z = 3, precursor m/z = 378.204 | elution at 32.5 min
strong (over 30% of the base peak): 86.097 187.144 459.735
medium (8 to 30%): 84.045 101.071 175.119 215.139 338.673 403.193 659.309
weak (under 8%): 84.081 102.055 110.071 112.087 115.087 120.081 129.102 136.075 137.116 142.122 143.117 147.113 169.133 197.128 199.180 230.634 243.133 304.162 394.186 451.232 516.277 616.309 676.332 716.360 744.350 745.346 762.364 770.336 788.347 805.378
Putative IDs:
1) TLLESERER [99%]
Mods: none
Monoisotopic mass: 1131.5884 Da
Backbone bonds with an ion: 7 of 8
Protein: Ribonuclease H2 subunit A (RNASEH2A, O75792)
Protein positions: 70-78
Observed mass: 1131.590 Da
Fragment annotation: y1 at 175.12, y2 at 304.16, y3++ at 230.63, y5 at 676.33, y5++ at 338.67, y6 at 805.38, y6++ at 403.19, y7++ at 459.74, y8++ at 516.28, b2 at 215.14, y5-NH3 at 659.31, y6-NH3 at 788.35, y6-H2O++ at 394.19, b2-H2O at 197.13, a2 at 187.14, LE internal at 243.13, immonium E-H2O at 84.05, immonium L/I at 86.10, immonium E at 102.06, immonium R-NH3 at 112.09

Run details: The sample derives from Homo sapiens. Sample conditions: material: cultured cells; fraction: HILIC fraction 13. Protease used: trypsin. The fragmentation method was HCD.